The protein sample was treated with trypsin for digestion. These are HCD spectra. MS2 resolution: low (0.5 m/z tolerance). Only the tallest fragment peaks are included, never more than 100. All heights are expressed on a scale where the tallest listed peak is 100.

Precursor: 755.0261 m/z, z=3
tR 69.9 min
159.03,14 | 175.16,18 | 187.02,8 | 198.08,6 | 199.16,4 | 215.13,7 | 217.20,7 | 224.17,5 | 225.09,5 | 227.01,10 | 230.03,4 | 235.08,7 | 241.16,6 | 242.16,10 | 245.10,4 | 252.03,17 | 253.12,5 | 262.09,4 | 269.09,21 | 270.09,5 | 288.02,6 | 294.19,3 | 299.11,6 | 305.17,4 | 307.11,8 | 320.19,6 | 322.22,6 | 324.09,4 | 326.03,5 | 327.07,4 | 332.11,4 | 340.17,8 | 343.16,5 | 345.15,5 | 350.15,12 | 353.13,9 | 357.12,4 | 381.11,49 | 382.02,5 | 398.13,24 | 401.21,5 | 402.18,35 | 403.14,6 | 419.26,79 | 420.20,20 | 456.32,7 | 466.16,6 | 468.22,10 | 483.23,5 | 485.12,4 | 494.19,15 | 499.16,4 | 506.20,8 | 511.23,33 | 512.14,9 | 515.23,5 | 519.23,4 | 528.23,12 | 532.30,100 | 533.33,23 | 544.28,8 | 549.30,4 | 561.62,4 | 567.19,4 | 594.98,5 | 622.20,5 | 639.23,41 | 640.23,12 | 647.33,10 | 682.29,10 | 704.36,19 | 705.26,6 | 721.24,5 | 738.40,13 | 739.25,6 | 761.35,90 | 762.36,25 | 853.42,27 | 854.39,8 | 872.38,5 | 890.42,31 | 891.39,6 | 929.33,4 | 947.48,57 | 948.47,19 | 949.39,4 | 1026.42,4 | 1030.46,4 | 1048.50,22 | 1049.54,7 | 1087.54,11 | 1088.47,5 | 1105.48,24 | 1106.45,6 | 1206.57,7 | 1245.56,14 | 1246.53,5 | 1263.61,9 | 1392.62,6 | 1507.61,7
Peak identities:
y1 175.16
y2 322.22
y3 419.26
y4 532.30
y5 647.33
y6 704.36
y6^2 353.13
y7 761.35
y8 890.42
y9 947.48
y10 1048.50
y11 1105.48
y12 1206.57
y13 1263.61
b2 269.09
b3 398.13
b4 511.23
b5 639.23
b6 738.40
b7 853.42
y2-NH3 305.17
y3-H2O 401.21
y3-NH3 402.18
y4-NH3 515.23
y8-H2O 872.38
y10-H2O 1030.46
y11-H2O 1087.54
y11-H2O^2 544.28
y13-H2O 1245.56
y14-H2O 1392.62
b2-NH3 252.03
b4-NH3 494.19
a2 241.16
a4 483.23
b3-NH3 or y7^2 381.11
y3-NH3 M+1 403.14
y3 M+1 420.20
b4 M+1 512.14
y4 M+1 533.33
b5 M+1 640.23
y6 M+1 705.26
b6 M+1 739.25
y7 M+1 762.36
b7 M+1 854.39
y8 M+1 891.39
y9 M+1 948.47
y10 M+1 1049.54
y11 M+1 1106.45
Likeliest peptide: (+57.02)-NPELQVDFGTGTGEGGDIPFR - 0.75; something unlisted - 0.25